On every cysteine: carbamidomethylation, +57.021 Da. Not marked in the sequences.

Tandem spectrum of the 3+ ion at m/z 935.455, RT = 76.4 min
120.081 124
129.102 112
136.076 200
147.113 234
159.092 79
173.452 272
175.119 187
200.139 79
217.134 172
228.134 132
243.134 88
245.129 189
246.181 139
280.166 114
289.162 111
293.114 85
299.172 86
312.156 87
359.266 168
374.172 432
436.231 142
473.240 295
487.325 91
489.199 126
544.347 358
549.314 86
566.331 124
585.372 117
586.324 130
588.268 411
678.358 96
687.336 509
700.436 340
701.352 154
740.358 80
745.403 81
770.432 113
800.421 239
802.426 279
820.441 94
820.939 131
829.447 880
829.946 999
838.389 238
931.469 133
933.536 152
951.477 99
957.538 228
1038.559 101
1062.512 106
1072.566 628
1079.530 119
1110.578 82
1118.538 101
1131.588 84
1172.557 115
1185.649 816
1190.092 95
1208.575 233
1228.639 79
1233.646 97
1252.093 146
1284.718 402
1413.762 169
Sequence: IGAPNITTDQVDANSVEQLCELFNR
Certainty: high, 90%
Modified residues: only the fixed ones
Molecular formula: C118H190N34O43S
Theoretical neutral mass: 2803.3447 Da
Explained intensity: 13%
Bond coverage: 11 of 24
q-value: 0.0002
Observed mass: 2803.343 Da
Fragment annotation:
* 120.081 = Imm-F
* 175.119 = y1
* 289.162 = y2
* 436.231 = y3
* 549.314 = y4
* 566.331 = b6
* 678.358 = y5
* 838.389 = y6
* 951.477 = y7
* 1062.512 = y8-NH3
* 1079.530 = y8
* 1110.578 = b11
* 1208.575 = y9

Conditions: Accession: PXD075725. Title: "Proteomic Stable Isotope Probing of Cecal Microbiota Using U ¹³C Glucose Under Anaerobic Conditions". The sample: organism: mouse cecal microbiota; treatment: 100% U-13C glucose labelling; medium: deoxygenated M9 medium with 0.3 g/L sodium thioglycolate; setting: anaerobic incubation. The digesting enzyme was trypsin. Spectra were acquired by HCD fragmentation; the instrument was Orbitrap Fusion Lumos.